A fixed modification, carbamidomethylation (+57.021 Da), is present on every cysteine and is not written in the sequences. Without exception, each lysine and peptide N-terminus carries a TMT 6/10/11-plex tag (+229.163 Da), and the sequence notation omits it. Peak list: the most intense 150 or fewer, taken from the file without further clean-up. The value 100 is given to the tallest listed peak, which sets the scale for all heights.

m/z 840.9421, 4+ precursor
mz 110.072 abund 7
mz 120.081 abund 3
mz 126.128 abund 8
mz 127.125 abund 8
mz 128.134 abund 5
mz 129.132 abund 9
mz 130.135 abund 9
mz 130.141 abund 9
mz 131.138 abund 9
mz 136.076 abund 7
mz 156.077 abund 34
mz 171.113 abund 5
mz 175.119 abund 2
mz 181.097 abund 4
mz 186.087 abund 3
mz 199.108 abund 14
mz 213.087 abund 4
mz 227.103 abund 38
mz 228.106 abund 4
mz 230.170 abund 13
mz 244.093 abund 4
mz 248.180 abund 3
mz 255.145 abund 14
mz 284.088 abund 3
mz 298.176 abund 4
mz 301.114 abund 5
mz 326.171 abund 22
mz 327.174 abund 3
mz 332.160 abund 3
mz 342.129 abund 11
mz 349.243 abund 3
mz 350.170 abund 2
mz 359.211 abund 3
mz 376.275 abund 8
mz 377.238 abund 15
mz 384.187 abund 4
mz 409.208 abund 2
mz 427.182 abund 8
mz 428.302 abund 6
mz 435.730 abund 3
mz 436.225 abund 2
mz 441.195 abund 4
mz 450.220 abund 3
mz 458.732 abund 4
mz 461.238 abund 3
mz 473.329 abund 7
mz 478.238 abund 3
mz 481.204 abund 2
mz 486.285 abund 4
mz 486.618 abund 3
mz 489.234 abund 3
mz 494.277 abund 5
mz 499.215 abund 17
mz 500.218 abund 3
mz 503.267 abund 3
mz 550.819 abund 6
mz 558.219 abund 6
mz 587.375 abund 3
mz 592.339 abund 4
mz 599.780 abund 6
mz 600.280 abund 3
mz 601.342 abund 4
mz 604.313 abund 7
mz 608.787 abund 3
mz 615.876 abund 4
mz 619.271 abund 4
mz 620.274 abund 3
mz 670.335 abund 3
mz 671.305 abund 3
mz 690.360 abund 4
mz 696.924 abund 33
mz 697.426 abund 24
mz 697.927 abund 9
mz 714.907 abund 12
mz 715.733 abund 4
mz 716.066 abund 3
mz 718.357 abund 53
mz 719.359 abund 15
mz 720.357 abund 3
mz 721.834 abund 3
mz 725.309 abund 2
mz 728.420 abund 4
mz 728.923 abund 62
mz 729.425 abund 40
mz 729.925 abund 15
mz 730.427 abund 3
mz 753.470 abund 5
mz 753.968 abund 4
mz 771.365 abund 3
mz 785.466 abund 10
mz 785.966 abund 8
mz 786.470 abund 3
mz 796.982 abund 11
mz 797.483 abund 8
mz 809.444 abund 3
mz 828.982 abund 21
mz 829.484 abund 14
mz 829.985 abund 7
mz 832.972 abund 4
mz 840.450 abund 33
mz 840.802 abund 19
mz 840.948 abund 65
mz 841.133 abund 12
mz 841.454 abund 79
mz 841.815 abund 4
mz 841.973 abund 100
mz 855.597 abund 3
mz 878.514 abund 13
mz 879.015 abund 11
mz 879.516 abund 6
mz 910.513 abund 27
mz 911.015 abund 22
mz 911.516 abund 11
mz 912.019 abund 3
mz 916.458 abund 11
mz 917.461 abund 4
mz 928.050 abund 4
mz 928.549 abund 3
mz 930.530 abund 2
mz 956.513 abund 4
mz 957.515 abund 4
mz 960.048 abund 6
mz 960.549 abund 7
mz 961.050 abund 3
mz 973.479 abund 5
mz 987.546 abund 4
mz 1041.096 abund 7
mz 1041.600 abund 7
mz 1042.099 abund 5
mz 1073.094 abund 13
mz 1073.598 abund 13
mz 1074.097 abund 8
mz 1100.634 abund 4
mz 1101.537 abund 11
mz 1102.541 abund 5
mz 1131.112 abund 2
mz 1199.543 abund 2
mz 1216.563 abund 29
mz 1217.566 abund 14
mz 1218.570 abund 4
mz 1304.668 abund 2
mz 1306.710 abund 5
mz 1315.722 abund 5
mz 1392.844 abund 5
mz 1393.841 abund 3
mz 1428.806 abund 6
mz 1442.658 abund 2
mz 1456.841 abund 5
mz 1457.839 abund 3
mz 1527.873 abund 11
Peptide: EGSTNPTGQDPEVYSLPEM[Oxidation]IDILRPK
Conf.: near certain
Formula: C141[13C]8H240N34[15N]2O49S
Monoisotopic mass: 3359.7325 Da
Matched intensity: 57%
Stretches of unproven order: G2-S3, P6-T7, P11-E12, P17-E18, M19-D21, I22-R24
Assigned peaks:
126.13	tag reporter
127.13	tag reporter
128.13	tag reporter
129.13	tag reporter
130.14	tag reporter
130.14	tag reporter
131.14	tag reporter
136.08	imm Y
230.17	intact tag
298.18	internal-SLP
301.11	internal-GQD
326.17	internal-PEV
327.17	internal-PEV iso1
332.16	internal-VYS-H2O
342.13	internal-DPE
350.17	internal-VYS
359.21	b1
376.28	y1
384.19	internal-PTGQ
428.30	y5^2+
441.20	internal-DPEV
461.24	internal-YSLP
473.33	y2
486.29	y10^3+
486.62	y10^3+ iso1
489.23	internal-PEVY
499.22	internal-PTGQD
500.22	internal-PTGQD iso1
503.27	b3
604.31	b4
615.88	y8^2+
690.36	a5
696.92	y10-CH4SO^2+
697.43	y10-CH4SO^2+ iso1
697.93	y10-CH4SO^2+ iso2
715.73	y16^3+
716.07	y16^3+ iso1
718.36	b5
719.36	b5 iso1
720.36	b5 iso2
728.92	y10^2+
729.43	y10^2+ iso1
729.93	y10^2+ iso2
730.43	y10^2+ iso3
753.47	y11-CH4SO^2+
753.97	y11-CH4SO^2+ iso1
785.47	y11^2+
785.97	y11^2+ iso1
786.47	y11^2+ iso2
796.98	y12-CH4SO^2+
797.48	y12-CH4SO^2+ iso1
828.98	y12^2+
829.48	y12^2+ iso1
829.99	y12^2+ iso2
855.60	y5
878.51	y13-CH4SO^2+
879.02	y13-CH4SO^2+ iso1
879.52	y13-CH4SO^2+ iso2
910.51	y13^2+
911.02	y13^2+ iso1
911.52	y13^2+ iso2
912.02	y13^2+ iso3
916.46	b7
917.46	b7 iso1
928.05	y14-CH4SO^2+
928.55	y14-CH4SO^2+ iso1
960.05	y14^2+
960.55	y14^2+ iso1
961.05	y14^2+ iso2
973.48	b8
1041.10	y16-CH4SO^2+
1041.60	y16-CH4SO^2+ iso1
1042.10	y16-CH4SO^2+ iso2
1073.09	y16^2+
1073.60	y16^2+ iso1
1074.10	y16^2+ iso2
1101.54	b9
1102.54	b9 iso1
1199.54	b10-NH3
1216.56	b10
1217.57	b10 iso1
1218.57	b10 iso2
1392.84	y10-CH4SO
1393.84	y10-CH4SO iso1
1442.66	b12
1456.84	y10
1457.84	y10 iso1

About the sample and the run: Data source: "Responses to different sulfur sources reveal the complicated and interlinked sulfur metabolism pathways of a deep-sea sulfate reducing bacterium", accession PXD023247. Organism(s): Oceanidesulfovibrio marinus. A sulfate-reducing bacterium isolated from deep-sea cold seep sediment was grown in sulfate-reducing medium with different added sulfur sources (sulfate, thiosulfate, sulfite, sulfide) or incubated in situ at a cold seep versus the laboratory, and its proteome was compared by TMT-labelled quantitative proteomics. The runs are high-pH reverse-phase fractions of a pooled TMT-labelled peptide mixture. Sample details: run type: fraction series; strain: CS1; material: cells. Cleavage enzyme: trypsin. Data were collected with HCD fragmentation on Q Exactive Plus.